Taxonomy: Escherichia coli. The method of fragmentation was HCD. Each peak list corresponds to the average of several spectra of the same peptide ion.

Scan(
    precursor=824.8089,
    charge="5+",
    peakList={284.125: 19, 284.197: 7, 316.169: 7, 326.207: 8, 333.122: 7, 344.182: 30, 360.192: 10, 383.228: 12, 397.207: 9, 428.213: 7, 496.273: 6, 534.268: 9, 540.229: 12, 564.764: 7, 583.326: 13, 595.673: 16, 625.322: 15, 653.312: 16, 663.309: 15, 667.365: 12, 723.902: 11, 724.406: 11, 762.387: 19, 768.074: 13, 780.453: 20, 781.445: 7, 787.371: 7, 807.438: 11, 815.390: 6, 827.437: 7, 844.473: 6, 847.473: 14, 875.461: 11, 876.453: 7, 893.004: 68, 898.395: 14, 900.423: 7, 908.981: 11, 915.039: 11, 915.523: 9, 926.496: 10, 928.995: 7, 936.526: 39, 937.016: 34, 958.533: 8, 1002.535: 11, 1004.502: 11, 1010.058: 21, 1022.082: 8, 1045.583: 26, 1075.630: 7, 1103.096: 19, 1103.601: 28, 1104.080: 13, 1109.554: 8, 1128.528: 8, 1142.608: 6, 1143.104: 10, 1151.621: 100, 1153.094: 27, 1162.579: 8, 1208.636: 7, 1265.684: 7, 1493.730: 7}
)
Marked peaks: 1151.621: y20++; 893.004: y15++; 936.526: y16++; 937.016: y16++ 13C; 1103.601: y19++ 13C; 1045.583: y18++; 1010.058: y17++; 780.453: y13++; 284.125: PDA internal; 1103.096: y19++; 595.673: y15+++; 653.312: PESPEI internal; 898.395: b8; 768.074: y20+++; 667.365: y11++; 540.229: PESPE internal; 724.406: y12++ 13C; 723.902: y12++; 1143.104: y20-NH3++; 397.207: LPDA internal; 958.533: y8; 333.122: MSN internal; 1142.608: y20-H2O++; 844.473: y14++
Interpretation: NMPESPEIFEQAMSNLPDAFSPQLLFLDADRNTLIR (prob. 90%)
Formula: C182H283N47O58S2; Monoisotopic mass: 4119.0082 Da; Explained intensity: 56%; Protein match: RNase adapter protein RapZ (rapZ, P0A894); Location: 59-94; Protein's organism: Escherichia coli